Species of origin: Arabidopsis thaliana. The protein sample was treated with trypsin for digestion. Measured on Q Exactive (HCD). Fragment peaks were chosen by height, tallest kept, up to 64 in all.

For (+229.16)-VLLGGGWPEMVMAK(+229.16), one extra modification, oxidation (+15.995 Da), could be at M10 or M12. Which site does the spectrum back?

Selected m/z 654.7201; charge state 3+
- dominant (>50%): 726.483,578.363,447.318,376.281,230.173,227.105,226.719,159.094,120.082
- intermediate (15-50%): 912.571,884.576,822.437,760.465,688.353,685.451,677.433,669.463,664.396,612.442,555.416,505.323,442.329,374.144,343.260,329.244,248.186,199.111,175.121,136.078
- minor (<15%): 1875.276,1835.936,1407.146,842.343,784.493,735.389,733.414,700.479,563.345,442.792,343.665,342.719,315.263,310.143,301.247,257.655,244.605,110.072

Result: site M10, (+229.16)-VLLGGGWPEM(+15.99)VMAK(+229.16). The evidence from y3 at 578.363 and y4 at 677.433 fits M10 and not M12.

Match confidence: 99%
Annotated peaks: b6 (726.483), whole tag (230.173), y1 (376.281), immonium W (159.094), y2 (447.318), y3 (578.363), int. PE (227.105), b7 (912.571), a7 (884.576), int. PEM(+15.99) (374.144), b2 (442.329), y4 (677.433), b1 (329.244), int. PE-CO (199.111), b5 (669.463), y5-CH4SO (760.465), b4 (612.442), b3 (555.416), a1 (301.247)